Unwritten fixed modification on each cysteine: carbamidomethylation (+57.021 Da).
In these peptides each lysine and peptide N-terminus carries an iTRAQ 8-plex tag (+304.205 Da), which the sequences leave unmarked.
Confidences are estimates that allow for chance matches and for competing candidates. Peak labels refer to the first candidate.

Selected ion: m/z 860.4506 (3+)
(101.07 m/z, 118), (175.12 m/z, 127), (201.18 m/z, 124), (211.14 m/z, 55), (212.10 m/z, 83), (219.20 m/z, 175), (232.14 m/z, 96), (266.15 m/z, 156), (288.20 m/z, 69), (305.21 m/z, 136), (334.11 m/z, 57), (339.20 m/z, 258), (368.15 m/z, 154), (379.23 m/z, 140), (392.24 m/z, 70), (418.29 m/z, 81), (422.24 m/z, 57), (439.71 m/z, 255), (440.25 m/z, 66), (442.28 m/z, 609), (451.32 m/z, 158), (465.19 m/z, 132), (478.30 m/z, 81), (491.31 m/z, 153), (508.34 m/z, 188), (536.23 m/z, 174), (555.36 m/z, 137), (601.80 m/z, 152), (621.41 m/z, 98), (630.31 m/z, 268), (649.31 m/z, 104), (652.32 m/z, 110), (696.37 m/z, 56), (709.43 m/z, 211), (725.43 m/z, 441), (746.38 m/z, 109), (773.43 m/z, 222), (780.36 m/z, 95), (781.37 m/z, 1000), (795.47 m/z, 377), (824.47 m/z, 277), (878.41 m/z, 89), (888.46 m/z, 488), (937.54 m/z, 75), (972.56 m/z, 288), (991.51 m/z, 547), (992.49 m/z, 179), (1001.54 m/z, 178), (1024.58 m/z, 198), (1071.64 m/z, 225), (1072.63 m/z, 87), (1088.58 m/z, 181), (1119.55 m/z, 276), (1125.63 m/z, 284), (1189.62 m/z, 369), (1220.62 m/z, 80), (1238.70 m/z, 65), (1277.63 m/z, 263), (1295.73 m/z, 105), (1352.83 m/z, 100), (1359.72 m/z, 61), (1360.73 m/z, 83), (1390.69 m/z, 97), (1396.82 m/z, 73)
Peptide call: unknown
Measured neutral mass: 2578.330 Da

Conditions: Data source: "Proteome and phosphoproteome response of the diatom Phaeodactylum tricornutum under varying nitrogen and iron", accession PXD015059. The sample is from Phaeodactylum tricornutum. Digestion was done with trypsin. Data acquired on LTQ Orbitrap Velos.